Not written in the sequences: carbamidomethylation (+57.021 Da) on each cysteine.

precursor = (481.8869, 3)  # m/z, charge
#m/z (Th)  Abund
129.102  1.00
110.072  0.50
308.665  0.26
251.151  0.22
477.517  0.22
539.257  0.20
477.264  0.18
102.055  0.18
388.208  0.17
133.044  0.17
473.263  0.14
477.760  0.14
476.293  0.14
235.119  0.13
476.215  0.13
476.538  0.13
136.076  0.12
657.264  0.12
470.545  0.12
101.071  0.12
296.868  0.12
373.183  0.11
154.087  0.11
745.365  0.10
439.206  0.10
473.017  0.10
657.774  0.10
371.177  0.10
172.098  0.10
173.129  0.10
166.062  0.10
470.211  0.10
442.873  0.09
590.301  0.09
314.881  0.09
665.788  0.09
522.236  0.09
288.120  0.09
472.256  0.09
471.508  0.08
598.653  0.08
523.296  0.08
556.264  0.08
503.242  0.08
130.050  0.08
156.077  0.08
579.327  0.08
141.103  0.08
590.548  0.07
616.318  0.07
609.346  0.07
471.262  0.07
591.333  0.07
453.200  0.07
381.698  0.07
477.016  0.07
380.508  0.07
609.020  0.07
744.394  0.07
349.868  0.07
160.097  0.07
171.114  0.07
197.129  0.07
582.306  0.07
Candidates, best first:
  IHHLDECPHSQA (confidence 0.99)
Modifications: only the fixed ones | Formula: C60H90N20O20S | Monoisotopic mass: 1442.6361 Da | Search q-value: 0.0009 | Protein's organism: Homo sapiens | Observed mass: 1442.639 Da | Order not fixed by the main ion series: L4-D5, P8-A12
Peak assignments: 539.257 y(5)+; 665.788 y(11)++; 251.151 b(2)+; 388.208 b(3)+; 616.318 b(5)+; 308.665 b(5)++; 745.365 b(6)+; 373.183 b(6)++; 453.200 b(7)++; 288.120 y(3)-NH3+; 522.236 y(5)-NH3+; 657.264 y(11)-NH3++; 476.215 precursor-NH3+++; 101.071 imm Q; 102.055 imm E; 110.072 imm H; 133.044 imm C(cam)

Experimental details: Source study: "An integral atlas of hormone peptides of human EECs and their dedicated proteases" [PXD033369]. The sample comes from Homo sapiens. Recorded for this sample: genotype: wild type. No protease step here; the peptides were measured undigested. MS instrument: Orbitrap Exploris 480.